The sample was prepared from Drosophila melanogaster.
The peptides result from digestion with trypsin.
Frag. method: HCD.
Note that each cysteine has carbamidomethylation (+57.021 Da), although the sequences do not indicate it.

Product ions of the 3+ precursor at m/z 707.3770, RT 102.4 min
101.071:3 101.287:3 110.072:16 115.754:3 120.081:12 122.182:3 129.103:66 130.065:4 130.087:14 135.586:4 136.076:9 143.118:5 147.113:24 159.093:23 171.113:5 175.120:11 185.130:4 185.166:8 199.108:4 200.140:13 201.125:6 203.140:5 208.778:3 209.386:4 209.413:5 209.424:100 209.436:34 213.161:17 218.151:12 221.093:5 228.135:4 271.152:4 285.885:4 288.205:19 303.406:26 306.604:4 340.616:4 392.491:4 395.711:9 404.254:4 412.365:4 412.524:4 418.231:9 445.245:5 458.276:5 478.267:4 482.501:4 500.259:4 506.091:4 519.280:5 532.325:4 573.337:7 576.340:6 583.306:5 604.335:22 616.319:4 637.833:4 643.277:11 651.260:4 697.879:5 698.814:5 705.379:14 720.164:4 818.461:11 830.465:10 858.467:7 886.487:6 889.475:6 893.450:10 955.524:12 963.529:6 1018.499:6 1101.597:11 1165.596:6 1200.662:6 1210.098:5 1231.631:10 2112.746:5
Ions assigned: Imm-H (110.072), Imm-F (120.081), y1-H2O (129.103), y1-NH3 (130.087), y1 (147.113), Imm-W (159.093), y2-H2O (200.140), y2-NH3 (201.125), y2 (218.151), b2 (271.152), b6++ (395.711), y4 (404.254), b7++ (445.245), y9++ (478.267), a5 (576.340), b9++ (583.306), b5 (604.335), y11++ (616.319), y7 (705.379), y8 (818.461), b7 (889.475), b15-H2O++ (893.450), y9 (955.524), b9 (1165.596), y11 (1231.631)
Putative peptide: NRVPHWVFEHLTAESVAK
Confidence: almost certain, 99%
Molecular formula: C97H146N28O26
Precursor mass error: +6.1 ppm
Matched intensity: 42%
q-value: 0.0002
Source protein: Endonuclease (EndoG, Q7JXB9)